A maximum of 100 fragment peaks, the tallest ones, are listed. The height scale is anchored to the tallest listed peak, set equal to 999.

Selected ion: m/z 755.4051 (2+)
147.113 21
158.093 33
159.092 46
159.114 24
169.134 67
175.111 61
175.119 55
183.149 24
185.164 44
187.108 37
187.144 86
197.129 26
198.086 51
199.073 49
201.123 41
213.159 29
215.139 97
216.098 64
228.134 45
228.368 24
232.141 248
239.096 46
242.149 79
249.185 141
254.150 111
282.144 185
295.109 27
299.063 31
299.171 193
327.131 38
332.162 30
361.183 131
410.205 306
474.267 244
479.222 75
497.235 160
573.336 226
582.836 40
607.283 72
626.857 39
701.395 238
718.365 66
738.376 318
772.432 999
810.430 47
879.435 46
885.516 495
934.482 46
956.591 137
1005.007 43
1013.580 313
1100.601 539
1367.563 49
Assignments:
mz,ion
175.119,y1
232.141,y2
361.183,y3
474.267,y4
573.336,y5
701.395,y6
772.432,y7
885.516,y8
1013.580,y9
1100.601,y10
282.144,b3
410.205,b4
497.235,b5
738.376,b7
158.093,y1-NH3
479.222,b5-H2O
607.283,b6-H2O
254.150,a3
185.164,internal-VL-CO
198.086,internal-QS-H2O
213.159,internal-VL
216.098,internal-QS
228.134,internal-QV
242.149,internal-LQ
299.171,internal-GLQ
Candidate sequences: {"(pyro)-QGLQSQIAQVLEGR": 0.99}
Elemental formula: C64H108N20O22 | Monoisotopic mass: 1508.7947 Da | Mass error: +0.6 ppm | Matched intensity: 79% | Bonds covered: 11 of 13 | Neutral mass: 1508.796 Da | Residues whose order the peaks leave open: Q1-L3

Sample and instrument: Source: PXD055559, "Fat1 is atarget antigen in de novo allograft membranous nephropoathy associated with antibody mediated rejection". The sample was obtained from Homo sapiens. Sample conditions: material: kidney allograft glomeruli (laser-microdissected, FFPE). The sample was digested using trypsin. Tandem mass spectra were obtained on Q Exactive.